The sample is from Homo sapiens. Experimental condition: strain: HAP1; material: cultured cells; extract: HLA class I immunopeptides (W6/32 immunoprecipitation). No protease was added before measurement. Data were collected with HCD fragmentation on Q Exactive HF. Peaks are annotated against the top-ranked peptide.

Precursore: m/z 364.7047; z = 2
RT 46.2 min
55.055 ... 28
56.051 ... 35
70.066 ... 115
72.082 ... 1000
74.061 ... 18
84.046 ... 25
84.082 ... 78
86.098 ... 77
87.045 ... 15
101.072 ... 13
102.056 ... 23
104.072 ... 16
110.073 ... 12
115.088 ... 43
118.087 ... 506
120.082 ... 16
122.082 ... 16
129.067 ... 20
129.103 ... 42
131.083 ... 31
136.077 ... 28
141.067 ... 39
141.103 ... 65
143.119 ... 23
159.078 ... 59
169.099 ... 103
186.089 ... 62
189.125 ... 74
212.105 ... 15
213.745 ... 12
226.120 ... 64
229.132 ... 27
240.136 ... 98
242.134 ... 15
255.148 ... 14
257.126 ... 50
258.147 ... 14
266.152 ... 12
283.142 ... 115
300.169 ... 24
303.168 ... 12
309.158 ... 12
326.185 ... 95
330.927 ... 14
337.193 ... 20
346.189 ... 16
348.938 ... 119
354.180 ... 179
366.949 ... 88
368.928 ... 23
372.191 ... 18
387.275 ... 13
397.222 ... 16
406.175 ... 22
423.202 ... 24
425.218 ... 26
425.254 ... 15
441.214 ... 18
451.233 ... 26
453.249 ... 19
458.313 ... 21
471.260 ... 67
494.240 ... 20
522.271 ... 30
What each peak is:
mz,ion
70.066,Imm-P
72.082,Imm-V
101.072,internal-AG-CO
118.087,y1
129.067,internal-AG
131.083,a2
141.067,b2-H2O
141.103,internal-PA-CO
159.078,b2
169.099,internal-PA
186.089,internal-AGG
189.125,y2
226.120,internal-PAG
240.136,b3-H2O
257.126,internal-AGGA
258.147,b3
283.142,internal-PAGG
303.168,y4
337.193,b4-H2O
354.180,internal-PAGGA
471.260,y6
522.271,b7-H2O
Candidate sequences:
  ASVPAGGAV	95%
Modified residues: none
Formula: C31H53N9O11
Mass error: +11.5 ppm
Intensity explained: 69%
From protein: Large ribosomal subunit protein P2 (RPLP2, P05387)
Organism: Homo sapiens
Observed mass: 727.395 Da
Order not shown by the fragments: A1-S2, P4-A5